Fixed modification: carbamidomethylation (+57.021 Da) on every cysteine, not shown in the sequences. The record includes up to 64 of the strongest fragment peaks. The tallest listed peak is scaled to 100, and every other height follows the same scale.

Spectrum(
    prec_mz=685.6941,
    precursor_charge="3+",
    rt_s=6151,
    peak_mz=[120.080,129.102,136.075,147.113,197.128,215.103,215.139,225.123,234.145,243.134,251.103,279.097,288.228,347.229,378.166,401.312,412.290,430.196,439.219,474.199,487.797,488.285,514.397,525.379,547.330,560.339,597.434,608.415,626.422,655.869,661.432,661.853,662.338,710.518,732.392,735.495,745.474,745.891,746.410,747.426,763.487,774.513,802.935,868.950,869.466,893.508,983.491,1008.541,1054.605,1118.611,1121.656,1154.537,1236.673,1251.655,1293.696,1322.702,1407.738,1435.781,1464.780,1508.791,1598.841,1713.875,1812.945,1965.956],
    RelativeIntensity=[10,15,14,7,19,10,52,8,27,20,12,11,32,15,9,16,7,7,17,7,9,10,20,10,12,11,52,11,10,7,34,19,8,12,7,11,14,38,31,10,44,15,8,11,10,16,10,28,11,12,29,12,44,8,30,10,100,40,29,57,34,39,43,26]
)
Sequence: ELVDYLADKDFSVNVISK
Match confidence: near certain, 99%
PTMs: none | Chemical formula: C93H147N21O31 | Calculated monoisotopic mass: 2054.0572 Da | Mass error: +1.6 ppm | Share of listed intensity explained: 35% | Bond coverage: 12 of 17 | Organism: Staphylococcus aureus | Precursor neutral mass: 2054.060 Da | Stretches of unproven order: E1-L2, D8-K9, F11-V13, N14-V15
Peak annotations: [(215.139, "a2"), (1812.945, "y16"), (1435.781, "y13"), (1713.875, "y15"), (1598.841, "y14"), (1008.541, "y9"), (234.145, "y2"), (243.134, "b2"), (661.853, "y12++"), (439.219, "b4-H2O"), (893.508, "y8"), (347.229, "y3"), (129.102, "y1-H2O"), (136.075, "imm. Y"), (1118.611, "y10-H2O"), (560.339, "y5"), (120.080, "imm. F"), (1322.702, "y12"), (378.166, "internal VDY"), (225.123, "b2-H2O"), (1251.655, "y11"), (430.196, "internal ADKD"), (147.113, "y1")]

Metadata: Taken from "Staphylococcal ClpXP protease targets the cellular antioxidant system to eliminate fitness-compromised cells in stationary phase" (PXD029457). The sample derives from Staphylococcus aureus. The proteins were cleaved with trypsin. Recorded on Orbitrap Fusion Lumos.